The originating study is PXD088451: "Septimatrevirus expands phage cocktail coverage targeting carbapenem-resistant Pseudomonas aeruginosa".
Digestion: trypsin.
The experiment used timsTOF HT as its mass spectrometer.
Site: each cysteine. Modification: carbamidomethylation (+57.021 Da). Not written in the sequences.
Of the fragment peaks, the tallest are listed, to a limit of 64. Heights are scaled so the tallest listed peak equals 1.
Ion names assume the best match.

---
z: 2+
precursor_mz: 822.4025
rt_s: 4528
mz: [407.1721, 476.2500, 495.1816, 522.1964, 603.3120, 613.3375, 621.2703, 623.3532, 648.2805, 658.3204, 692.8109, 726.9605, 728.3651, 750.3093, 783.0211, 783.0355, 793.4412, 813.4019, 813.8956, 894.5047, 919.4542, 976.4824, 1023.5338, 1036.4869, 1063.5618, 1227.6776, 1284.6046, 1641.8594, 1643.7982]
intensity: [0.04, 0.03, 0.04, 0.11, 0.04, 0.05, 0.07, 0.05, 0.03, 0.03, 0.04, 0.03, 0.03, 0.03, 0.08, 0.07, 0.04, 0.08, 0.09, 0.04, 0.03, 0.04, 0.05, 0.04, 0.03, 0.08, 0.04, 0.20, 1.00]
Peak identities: 793.4412 y7; 894.5047 y8 +T; 1023.5338 y9 +E; 407.1721 b4; 522.1964 b5 +D; 621.2703 b6 +V; 750.3093 b7 +E; 692.8109 b13++; 648.2805 b12-H2O++; 813.4019 prec-H2O++; 813.8956 prec-NH3++; 1643.7982 prec
Peptide: [Gln->pyro-Glu]-QHSADVETFVSEAIK [90%]
Monoisotopic mass: 1642.7839 Da; Precursor error: +4.0 ppm; Matched intensity: 64%; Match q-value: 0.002; Measured neutral mass: 1642.790 Da; Residues the ladder does not order: Q1-A4, F9-A13, I14-K15